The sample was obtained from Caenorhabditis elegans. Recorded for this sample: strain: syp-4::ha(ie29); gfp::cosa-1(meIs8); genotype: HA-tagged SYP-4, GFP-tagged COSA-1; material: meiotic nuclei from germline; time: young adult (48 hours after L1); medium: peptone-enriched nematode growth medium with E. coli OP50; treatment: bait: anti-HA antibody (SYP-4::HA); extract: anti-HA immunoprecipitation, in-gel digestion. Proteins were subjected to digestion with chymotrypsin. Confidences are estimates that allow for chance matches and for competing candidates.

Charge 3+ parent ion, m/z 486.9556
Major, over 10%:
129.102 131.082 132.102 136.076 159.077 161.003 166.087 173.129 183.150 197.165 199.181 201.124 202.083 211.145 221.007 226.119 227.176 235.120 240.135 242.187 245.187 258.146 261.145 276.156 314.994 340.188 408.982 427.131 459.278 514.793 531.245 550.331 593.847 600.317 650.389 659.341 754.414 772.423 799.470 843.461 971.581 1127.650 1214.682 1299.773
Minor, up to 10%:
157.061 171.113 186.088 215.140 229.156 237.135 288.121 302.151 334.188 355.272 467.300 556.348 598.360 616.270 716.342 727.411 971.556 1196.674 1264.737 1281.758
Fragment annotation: 132.10 = y1, 245.19 = y2, 159.08 = b2, 288.12 = b3, 531.25 = b5, 659.34 = b6, 772.42 = b7, 843.46 = b8, 971.56 = b9, 514.79 = b10(2+), 1127.65 = b11, 1214.68 = b12, 227.18 = y2-H2O, 754.41 = b7-H2O, 1196.67 = b12-H2O, 131.08 = a2
Ranking:
1. SAEKDKLAKGVSIL	almost certain
Mods: none; Molecular formula: C64H115N17O21; Error: -0.3 ppm; Intensity explained: 27%; Bond coverage: 11 of 13; Organism: Caenorhabditis elegans; Observed mass: 1457.845 Da; Termini: one end was not made by the enzyme; Order not fixed by the main ion series: S1-A2, K4-D5